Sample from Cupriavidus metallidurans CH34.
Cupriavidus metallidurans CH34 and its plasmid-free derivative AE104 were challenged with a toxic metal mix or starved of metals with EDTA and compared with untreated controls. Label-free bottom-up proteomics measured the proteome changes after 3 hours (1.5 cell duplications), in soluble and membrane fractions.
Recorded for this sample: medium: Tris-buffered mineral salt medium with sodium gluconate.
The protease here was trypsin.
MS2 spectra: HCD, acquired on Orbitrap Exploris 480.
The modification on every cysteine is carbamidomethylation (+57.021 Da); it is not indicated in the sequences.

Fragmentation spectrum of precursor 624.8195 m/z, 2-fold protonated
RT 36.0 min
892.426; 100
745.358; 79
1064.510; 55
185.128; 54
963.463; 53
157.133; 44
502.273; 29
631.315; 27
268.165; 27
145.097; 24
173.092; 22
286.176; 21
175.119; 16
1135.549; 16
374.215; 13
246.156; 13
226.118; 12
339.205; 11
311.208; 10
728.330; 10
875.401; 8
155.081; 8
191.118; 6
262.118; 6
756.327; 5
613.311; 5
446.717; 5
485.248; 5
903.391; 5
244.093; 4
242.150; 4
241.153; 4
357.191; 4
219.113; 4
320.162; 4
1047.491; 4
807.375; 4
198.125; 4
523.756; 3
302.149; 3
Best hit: LATAFNEQQAR - 0.99
Error: -1.1 ppm; Matched intensity: 93%; Backbone bonds with an ion: 10 of 10; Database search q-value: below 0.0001; Protein match: Acyl-CoA dehydrogenase (Rmet_0945, Q1LPU5); Order not fixed by the main ion series: none
Fragment annotation: 145.10: AT-CO internal, 155.08: AT-H2O internal, 157.13: a2, 173.09: AT internal, 175.12: y1, 185.13: b2, 191.12: AF-CO internal, 219.11: AF internal, 244.09: NE internal, 246.16: y2, 262.12: FN internal, 268.17: b3-H2O, 286.18: b3, 302.15: TAF-H2O internal, 320.16: TAF internal, 339.21: b4-H2O, 357.19: y3-NH3, 374.22: y3, 446.72: y7 2+, 485.25: y4-NH3, 502.27: y4, 523.76: y9-H2O 2+, 613.31: y5-H2O, 631.32: y5, 728.33: y6-NH3, 745.36: y6, 875.40: y7-NH3, 892.43: y7, 963.46: y8, 1047.49: y9-NH3, 1064.51: y9, 1135.55: y10